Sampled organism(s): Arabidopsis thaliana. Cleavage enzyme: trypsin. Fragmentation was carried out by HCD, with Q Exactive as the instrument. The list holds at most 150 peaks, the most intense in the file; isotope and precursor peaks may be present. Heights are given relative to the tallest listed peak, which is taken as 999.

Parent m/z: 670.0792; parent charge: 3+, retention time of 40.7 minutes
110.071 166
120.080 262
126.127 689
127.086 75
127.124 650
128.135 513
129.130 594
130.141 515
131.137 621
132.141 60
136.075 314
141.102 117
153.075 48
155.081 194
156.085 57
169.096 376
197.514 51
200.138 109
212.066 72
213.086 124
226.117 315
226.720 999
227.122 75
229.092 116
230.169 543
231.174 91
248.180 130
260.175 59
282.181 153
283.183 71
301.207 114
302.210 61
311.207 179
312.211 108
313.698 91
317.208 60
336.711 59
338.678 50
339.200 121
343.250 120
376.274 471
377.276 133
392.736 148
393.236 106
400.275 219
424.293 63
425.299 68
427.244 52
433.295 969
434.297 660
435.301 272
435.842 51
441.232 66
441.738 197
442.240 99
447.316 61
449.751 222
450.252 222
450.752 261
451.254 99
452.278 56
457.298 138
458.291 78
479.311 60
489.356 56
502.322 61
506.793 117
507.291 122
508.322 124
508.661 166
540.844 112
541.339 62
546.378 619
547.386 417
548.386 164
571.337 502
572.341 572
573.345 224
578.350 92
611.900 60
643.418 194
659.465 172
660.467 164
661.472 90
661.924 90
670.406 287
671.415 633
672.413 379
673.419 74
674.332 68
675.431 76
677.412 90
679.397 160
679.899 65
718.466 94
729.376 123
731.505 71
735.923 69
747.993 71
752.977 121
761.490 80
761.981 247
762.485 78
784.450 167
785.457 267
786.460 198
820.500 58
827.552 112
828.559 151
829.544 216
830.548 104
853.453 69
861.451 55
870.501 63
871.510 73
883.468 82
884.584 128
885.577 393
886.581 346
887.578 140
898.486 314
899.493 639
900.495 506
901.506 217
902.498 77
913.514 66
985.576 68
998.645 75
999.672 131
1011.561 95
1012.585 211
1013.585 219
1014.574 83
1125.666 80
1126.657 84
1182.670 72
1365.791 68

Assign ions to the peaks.
126.13 [reporter ion], 127.12 [reporter ion], 128.14 [reporter ion], 129.13 [reporter ion], 130.14 [reporter ion], 131.14 [reporter ion], 132.14 [reporter ion M+1], 226.12 [int. GPA], 227.12 [int. GPA M+1], 230.17 [whole tag], 231.17 [whole tag M+1], 282.18 [int. PAL], 283.18 [int. PAL M+1], 301.21 [b1], 339.20 [int. IGPA], 376.27 [y1], 377.28 [y1 M+1], 400.28 [b2], 433.30 [y2], 452.28 [int. PALIG], 457.30 [b3], 546.38 [y3], 547.39 [y3 M+1], 548.39 [y3 M+2], 571.34 [b4], 659.47 [y4], 784.45 [b6], 827.55 [y6], 870.50 [a7], 884.58 [y7], 898.49 [b7], 1011.56 [b8]

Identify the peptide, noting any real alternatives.
- (+229.16)-AVGNVNNIIGPALIGK(+229.16) - 0.99

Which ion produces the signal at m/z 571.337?
m/z 571.337 corresponds to b4, i.e. the first 4 residues (AVGN), charge 1+.